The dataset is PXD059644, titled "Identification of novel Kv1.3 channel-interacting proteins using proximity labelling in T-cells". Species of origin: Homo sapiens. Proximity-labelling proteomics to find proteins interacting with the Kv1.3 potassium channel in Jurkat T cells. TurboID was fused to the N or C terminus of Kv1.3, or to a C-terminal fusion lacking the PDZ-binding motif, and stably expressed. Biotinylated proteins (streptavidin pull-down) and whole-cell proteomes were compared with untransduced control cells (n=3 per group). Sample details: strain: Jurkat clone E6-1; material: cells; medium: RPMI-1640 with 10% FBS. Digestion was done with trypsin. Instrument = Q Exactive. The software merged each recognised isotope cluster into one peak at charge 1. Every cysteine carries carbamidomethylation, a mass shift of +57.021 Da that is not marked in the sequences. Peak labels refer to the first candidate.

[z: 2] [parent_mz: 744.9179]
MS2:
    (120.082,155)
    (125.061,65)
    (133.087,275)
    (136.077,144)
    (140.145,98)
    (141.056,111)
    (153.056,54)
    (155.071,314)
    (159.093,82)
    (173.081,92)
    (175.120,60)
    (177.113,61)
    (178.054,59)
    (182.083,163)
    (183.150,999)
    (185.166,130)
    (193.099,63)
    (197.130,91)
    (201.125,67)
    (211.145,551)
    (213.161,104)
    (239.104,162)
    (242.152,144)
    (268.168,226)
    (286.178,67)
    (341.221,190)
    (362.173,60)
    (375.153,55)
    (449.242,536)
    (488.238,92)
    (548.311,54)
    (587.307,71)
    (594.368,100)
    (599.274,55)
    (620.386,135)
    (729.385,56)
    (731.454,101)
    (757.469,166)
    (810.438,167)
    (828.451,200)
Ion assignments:
m/z 182.083: y_1
m/z 239.104: y_2
m/z 449.242: y_4
m/z 548.311: y_5
m/z 213.161: b_2
m/z 341.221: b_3
m/z 828.451: b_8
m/z 810.438: b_8-H2O
m/z 185.166: a_2
m/z 268.168: int(PIG)
m/z 286.178: int(TAI)
m/z 375.153: int(SDTA)
m/z 136.077: Imm-Y
Proposed sequence: VLQLSDTAIVPIGY - confident, 99%
PTMs: none | Mass error: -1.5 ppm | Bond coverage: 7 of 13 | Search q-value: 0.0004 | Organism: Homo sapiens | Neutral mass: 1487.821 Da | Specificity: one end was not made by the enzyme